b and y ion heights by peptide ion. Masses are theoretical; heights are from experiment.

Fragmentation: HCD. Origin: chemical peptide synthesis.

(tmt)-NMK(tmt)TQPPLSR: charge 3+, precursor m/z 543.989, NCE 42
175.119	47	y(1)
262.151	6	y(2)
344.213	24	b(1)
416.759	29	b(3)^2
467.283	24	b(4)^2
472.288	11	y(4)
475.254	8	b(2)
531.312	100	b(5)^2
569.341	50	y(5)
578.356	3	y(8)^2
579.839	7	b(6)^2
643.876	7	y(9)^2
684.907	5	b(8)^2
697.399	8	y(6)
728.423	13	b(9)^2
798.447	9	y(7)
1061.618	4	b(5)

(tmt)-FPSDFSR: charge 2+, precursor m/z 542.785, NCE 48
175.119	100	y(1)
262.151	16	y(2)
377.239	78	b(1)
409.219	91	y(3)
474.291	2	b(2)
524.246	5	y(4)
561.323	8	b(3)
611.278	6	y(5)
676.350	58	b(4)
708.331	28	y(6)
823.419	2	b(5)

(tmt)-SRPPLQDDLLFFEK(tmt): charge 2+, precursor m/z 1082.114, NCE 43
317.202	34	b(1)
376.276	100	y(1)
473.303	76	b(2)
505.318	36	y(2)
512.293	7	b(7)^2
569.806	63	b(8)^2
626.348	16	b(9)^2
652.387	33	y(3)
682.890	6	b(10)^2
780.493	6	b(5)
799.455	25	y(4)
908.552	10	b(6)
912.539	12	y(5)
1023.578	72	b(7)
1025.623	15	y(6)
1138.605	84	b(8)
1140.650	9	y(7)
1251.689	6	b(9)

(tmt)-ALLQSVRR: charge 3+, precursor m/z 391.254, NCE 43
175.119	70	y(1)
301.207	100	b(1)
323.193	2	y(5)^2
331.220	2	y(2)
379.735	4	y(6)^2
414.291	84	b(2)
430.288	2	y(3)
436.277	4	y(7)^2
499.321	2	b(7)^2
517.320	4	y(4)
527.375	17	b(3)
645.379	3	y(5)
655.434	2	b(4)
758.463	2	y(6)

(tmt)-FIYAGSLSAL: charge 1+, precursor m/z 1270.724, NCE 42
377.239	100	b(1)
490.323	40	b(2)
653.386	16	b(3)
724.423	7	b(4)
781.445	6	b(5)
868.477	3	b(6)

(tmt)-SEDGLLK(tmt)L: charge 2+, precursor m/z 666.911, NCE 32
317.202	10	b(1)
446.245	16	b(2)
489.360	20	y(2)
561.272	100	b(3)
601.363	58	b(7)^2
602.444	16	y(3)
618.293	9	b(4)
715.528	5	y(4)
731.377	22	b(5)
772.549	99	y(5)
844.461	23	b(6)
887.576	20	y(6)
1016.619	11	y(7)

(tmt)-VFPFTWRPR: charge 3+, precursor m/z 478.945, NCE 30
175.119	18	y(1)
214.640	1	y(3)^2
272.172	19	y(2)
307.680	6	y(4)^2
329.239	20	b(1)
358.204	6	y(5)^2
428.273	4	y(3)
476.307	100	b(2)
480.264	19	y(7)^2
553.798	31	y(8)^2
573.360	2	b(3)
582.332	11	b(7)^2
614.352	6	y(4)
630.858	11	b(8)^2
715.400	12	y(5)
720.428	25	b(4)
821.476	9	b(5)
862.468	4	y(6)
959.521	8	y(7)